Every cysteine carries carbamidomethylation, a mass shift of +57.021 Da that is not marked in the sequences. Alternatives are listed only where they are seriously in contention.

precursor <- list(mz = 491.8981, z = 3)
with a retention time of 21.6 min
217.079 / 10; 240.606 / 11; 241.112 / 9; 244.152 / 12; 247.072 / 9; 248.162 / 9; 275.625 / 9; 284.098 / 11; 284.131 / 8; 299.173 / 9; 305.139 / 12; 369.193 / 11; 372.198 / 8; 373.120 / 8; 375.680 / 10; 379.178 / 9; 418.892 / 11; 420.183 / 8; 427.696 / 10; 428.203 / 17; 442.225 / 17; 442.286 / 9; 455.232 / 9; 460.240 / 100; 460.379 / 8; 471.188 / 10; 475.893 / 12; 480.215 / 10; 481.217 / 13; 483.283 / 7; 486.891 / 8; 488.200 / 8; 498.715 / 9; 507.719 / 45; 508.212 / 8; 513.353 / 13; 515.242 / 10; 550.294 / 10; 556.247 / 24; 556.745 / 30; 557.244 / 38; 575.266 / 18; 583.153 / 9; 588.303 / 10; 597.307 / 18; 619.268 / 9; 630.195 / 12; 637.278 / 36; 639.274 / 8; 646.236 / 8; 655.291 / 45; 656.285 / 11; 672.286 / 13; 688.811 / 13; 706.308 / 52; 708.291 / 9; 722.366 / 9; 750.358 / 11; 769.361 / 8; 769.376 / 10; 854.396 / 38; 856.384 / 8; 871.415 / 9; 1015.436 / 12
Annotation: 248.162 is y(2), 442.225 is y(4)-H2O, 460.240 is y(4), 498.715 is b(8)-H2O 2+, 507.719 is b(8) 2+, 556.247 is b(9) 2+, 556.745 is b(9) 2+ 13C, 557.244 is b(9) 2+ 13C2, 588.303 is y(5), 655.291 is b(11)-H2O 2+
Hits:
1. DSNFERHQPDTK (90%)
Modifications: none | Chemical formula: C61H92N20O23 | Calculated monoisotopic mass: 1472.6644 Da | Share of listed intensity explained: 34% | Source protein: Uncharacterized protein C8orf48 (C8orf48, Q96LL4) | Residues: 95-106 | Taxon: Homo sapiens | Residues whose order the peaks leave open: D1-H7, T11-K12

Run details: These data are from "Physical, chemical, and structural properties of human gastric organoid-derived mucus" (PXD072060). Species listed for the study: Homo sapiens and Sus scrofa domesticus. Peptides were produced with trypsin as the protease. What were the spectra measured on? Bruker Daltonics timsTOF series.